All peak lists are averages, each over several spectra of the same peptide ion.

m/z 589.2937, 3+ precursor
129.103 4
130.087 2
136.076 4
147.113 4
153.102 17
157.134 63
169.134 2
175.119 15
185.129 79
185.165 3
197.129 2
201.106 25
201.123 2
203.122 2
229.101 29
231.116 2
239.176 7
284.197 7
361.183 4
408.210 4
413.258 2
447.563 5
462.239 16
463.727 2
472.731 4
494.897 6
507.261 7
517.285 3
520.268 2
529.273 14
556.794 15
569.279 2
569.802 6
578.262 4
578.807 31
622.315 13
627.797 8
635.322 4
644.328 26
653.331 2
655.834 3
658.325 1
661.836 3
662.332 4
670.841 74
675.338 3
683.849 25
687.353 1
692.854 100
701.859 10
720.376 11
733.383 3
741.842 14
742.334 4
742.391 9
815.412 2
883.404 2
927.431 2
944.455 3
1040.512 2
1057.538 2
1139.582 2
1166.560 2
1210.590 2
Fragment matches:
* 692.854 = y12-H3PO4²⁺
* 185.129 = b2
* 157.134 = a2
* 578.807 = y10-H3PO4²⁺
* 229.101 = PM internal
* 644.328 = y11-H3PO4²⁺
* 201.106 = PM-CO internal
* 175.119 = y1
* 741.842 = y12²⁺
* 529.273 = y9-H3PO4²⁺
* 742.391 = y13-H3PO4²⁺
* 627.797 = y10²⁺
* 284.197 = b3
* 494.897 = y12³⁺
* 742.334 = y12²⁺ isotope
* 361.183 = y3
* 472.731 = y8-H3PO4²⁺
* 578.262 = y9²⁺
* 408.210 = y7-H3PO4²⁺
* 944.455 = y8-H3PO4
* 517.285 = y4
* 197.129 = VP internal
* 815.412 = y7-H3PO4
* 1057.538 = y9-H3PO4
* 203.122 = MV-CO internal
* 169.134 = VP-CO internal
* 231.116 = MV internal
* 687.353 = y6-H3PO4
Proposed sequence: ALVPMVIEQTS(ph)RGER (prob. 0.55) or ALVPMVIEQT(ph)SRGER (prob. 0.40)
Positional isomers that this scan does not fully resolve.
Source protein: ATP-dependent Clp protease proteolytic subunit (clpP, P0A6G7) | Protein positions: 15-29 | Taxon: Escherichia coli

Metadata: Sampled organism(s): Escherichia coli. The fragmentation method was HCD.